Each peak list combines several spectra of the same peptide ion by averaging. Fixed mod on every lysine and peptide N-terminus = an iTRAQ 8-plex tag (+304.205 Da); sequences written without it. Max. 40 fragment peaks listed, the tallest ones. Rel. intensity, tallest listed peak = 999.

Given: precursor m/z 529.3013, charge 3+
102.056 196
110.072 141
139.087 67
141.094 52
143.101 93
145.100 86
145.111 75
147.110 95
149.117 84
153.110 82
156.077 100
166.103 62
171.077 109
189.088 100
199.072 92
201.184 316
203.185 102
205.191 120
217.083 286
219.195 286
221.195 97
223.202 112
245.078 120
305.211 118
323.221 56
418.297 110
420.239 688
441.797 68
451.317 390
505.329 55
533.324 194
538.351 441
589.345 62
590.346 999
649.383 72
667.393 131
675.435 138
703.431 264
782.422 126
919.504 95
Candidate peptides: {"DLGLTDESK": 0.99}
Backbone bonds with an ion: 8 of 8; From protein: Aspartate--tRNA ligase (aspS, P21889); Residues: 416-424; Species: Escherichia coli; Residues whose order the peaks leave open: none
Peak assignments:
y1 +K 451.32
y2 +S 538.35
y3 +E 667.39
y4 +D 782.42
b1 +D 420.24
b2 +L 533.32
b3 +G 590.35
b4 +L 703.43
b6 +TD 919.50
y3-H2O 649.38
a2 505.33
a4 675.44
int TD-CO 189.09
int TD-H2O 199.07
int TD 217.08
int DE 245.08
immonium E 102.06
cleaved tag 305.21

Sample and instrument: The sample was sourced from Escherichia coli. Fragmentation was done with HCD.